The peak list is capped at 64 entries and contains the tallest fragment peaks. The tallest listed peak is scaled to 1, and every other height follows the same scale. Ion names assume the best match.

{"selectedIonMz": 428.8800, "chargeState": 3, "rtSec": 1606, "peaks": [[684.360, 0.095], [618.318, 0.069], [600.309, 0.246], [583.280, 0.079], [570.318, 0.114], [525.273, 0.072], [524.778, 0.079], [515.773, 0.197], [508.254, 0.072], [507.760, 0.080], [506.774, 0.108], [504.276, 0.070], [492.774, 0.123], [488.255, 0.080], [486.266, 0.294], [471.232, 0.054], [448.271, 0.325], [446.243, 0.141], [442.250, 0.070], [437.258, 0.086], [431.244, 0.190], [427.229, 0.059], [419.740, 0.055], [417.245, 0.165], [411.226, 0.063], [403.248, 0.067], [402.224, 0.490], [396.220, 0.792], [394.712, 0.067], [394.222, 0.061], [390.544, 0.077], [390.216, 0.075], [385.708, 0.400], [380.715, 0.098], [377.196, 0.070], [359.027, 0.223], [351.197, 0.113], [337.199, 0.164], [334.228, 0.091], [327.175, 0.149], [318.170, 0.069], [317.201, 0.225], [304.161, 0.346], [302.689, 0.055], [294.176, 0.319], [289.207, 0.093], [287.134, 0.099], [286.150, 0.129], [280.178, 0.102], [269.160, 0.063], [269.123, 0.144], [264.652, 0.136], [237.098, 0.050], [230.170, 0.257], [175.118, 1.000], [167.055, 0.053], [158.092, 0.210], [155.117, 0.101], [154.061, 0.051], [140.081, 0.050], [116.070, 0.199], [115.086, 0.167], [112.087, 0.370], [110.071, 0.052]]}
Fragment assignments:
175.12: y1
396.22: precursor-98^3
385.71: b5-98^2
112.09: Imm-R-17
304.16: y2
294.18: b3^2
486.27: y4-98
230.17: cleaved tag
600.31: y5-98
317.20: b1
158.09: y1-17
431.24: b2
417.25: y3
286.15: y2-18
570.32: b3-17
351.20: b4^2
506.77: b7-98^2
287.13: y2-17
684.36: b4-17
289.21: a1
442.25: b6-98^2
403.25: a2
Proposed sequence: [TMT6plex]-SNRNS[Phospho]IER [confident, 99%]
Modifications: a TMT 6/10/11-plex tag on the N-terminus and phosphorylation on S5; Bonds covered: 7 of 7; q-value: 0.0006; From protein: Arginine/serine-rich protein PNISR (PNISR, Q8TF01); Protein positions: 597-604; Species: Homo sapiens; Measured neutral mass: 1283.618 Da; Order taken from the database: none

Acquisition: The sample is from Homo sapiens. Peptides were generated by digestion with trypsin. MS/MS acquired on Q Exactive.